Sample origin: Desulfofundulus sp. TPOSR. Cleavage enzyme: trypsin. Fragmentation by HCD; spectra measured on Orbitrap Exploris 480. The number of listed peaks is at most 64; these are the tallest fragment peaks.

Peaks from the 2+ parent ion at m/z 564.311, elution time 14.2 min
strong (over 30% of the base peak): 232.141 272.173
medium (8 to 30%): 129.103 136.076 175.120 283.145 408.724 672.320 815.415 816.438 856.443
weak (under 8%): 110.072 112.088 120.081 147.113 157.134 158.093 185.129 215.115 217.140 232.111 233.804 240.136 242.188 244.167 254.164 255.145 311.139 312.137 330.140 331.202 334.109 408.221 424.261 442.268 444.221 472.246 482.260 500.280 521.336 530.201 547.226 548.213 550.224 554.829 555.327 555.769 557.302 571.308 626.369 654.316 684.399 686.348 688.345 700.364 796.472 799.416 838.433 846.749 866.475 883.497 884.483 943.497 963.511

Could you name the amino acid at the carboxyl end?
The residue is arginine (R).

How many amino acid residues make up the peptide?
10 residues.

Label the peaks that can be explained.
y_1 +R at 175.12; y_2 +P at 272.17; y_4 +GD at 444.22; y_5 +L at 557.30; y_6 +E at 686.35; y_8 +KE at 943.50; y_8++ at 472.25; b_2 +AI at 185.13; b_4 +KE at 442.27; b_5 +E at 571.31; b_6 +L at 684.40; b_8 +GD at 856.44; y_1-NH3 at 158.09; y_2-H2O at 254.16; y_2-NH3 at 255.15; b_4-H2O at 424.26; b_8-H2O at 838.43; a_2 at 157.13; int(IK) at 242.19; imm R-NH3 at 112.09

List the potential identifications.
AIKEELGDPR - 99%

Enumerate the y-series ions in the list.
y1, y2, y4, y5, y6 and y8.

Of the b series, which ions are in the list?
b2, b4, b5, b6 and b8.

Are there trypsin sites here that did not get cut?
It contains 1, located after K3.

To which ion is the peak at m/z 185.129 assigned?
The ion at m/z 185.129 is b_2, corresponding to the first 2 residues (AI), charge 1+.